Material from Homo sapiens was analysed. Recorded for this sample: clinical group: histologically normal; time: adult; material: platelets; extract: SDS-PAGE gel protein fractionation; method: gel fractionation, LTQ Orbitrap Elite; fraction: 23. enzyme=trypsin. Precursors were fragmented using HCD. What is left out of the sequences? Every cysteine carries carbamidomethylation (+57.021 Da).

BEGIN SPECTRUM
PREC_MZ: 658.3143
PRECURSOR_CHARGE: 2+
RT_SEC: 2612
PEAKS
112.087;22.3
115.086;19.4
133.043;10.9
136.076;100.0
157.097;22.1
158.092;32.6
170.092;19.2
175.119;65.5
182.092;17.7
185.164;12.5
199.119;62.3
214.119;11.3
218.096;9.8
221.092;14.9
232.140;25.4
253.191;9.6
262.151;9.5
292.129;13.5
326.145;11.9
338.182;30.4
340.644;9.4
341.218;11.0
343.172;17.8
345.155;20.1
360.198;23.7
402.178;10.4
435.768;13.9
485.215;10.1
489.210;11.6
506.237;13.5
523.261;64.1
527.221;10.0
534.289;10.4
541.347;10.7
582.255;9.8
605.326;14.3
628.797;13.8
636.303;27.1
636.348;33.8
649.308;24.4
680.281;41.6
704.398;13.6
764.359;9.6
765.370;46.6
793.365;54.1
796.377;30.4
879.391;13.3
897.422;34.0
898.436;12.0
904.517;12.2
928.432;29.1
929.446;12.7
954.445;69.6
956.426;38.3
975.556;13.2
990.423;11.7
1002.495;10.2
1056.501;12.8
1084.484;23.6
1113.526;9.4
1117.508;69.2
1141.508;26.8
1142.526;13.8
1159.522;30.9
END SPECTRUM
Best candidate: [+42.0106]-RYGTCIYQGR
Probability: 0.99
Alternative assignments: none
Mods: acetylation on the N-terminus
Formula: C56H86N18O17S
Precursor error: +0.1 ppm
Cleavages seen: 9 of 9
Observed mass: 1314.614 Da
Explained peaks: {"y1": 175.119, "y2": 232.140, "y3": 360.198, "y4": 523.261, "y5": 636.348, "y6": 796.377, "y7": 897.422, "y8": 954.445, "y9": 1117.508, "b1": 199.119, "b5": 680.281, "b5^2+": 340.644, "b6": 793.365, "b7": 956.426, "b8": 1084.484, "b9": 1141.508, "y1-17": 158.092, "y3-17": 343.172, "y4-17": 506.237, "b2-17": 345.155, "b3-17": 402.178, "a6": 765.370, "a7": 928.432, "precursor-18^2+": 649.308, "internal YG": 221.092, "internal YQ": 292.129, "imm. R-17": 112.087, "imm. C(cam)": 133.043, "imm. Y": 136.076}